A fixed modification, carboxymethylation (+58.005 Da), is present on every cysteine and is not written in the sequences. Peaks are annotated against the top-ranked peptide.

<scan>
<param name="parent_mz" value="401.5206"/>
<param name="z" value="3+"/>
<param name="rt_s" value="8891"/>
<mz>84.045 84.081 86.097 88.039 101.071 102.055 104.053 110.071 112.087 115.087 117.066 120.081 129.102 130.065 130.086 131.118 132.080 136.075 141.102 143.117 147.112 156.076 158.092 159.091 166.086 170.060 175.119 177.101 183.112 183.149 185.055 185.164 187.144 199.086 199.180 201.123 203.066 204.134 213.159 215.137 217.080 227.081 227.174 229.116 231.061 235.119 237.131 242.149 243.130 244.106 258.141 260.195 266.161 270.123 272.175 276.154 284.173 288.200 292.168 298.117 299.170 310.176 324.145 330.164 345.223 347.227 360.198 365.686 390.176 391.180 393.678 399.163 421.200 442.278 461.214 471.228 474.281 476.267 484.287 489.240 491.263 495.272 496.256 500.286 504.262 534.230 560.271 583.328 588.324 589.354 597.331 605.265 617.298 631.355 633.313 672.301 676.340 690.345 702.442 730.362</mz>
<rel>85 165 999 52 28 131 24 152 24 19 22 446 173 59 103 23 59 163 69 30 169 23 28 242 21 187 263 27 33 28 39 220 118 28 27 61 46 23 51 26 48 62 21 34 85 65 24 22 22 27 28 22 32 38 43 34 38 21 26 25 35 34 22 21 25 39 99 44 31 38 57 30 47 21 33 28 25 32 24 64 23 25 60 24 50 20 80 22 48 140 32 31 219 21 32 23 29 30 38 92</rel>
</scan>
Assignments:
y1 +K 147.112
y2 +Y 310.176
y3 +W 496.256
y4 +H 633.313
y5 +P 730.362
y5(2+) 365.686
b2 +LD 229.116
y1-H2O 129.102
y1-NH3 130.086
y6-H2O(2+) 421.200
a2 201.123
imm(E-H2O) 84.045
imm(K-NH3) 84.081
imm(L/I) 86.097
imm(D) 88.039
imm(E) 102.055
imm(H) 110.071
imm(Y) 136.075
imm(W) 159.091
Interpretation: LDDEPHWYK
Posterior probability: 90%
Could also be: none
Elemental formula: C56H75N13O17 | Monoisotopic mass: 1201.5404 Da | Precursor mass error: -0.3 ppm | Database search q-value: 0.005 | Termini: one end was not made by the enzyme | Residues whose order the peaks leave open: L1-D2, D3-E4

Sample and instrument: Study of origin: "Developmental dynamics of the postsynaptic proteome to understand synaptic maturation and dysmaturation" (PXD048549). Species in the dataset: Callithrix jacchus and Mus musculus. Protease used: trypsin. These are HCD spectra acquired on Q Exactive HF-X.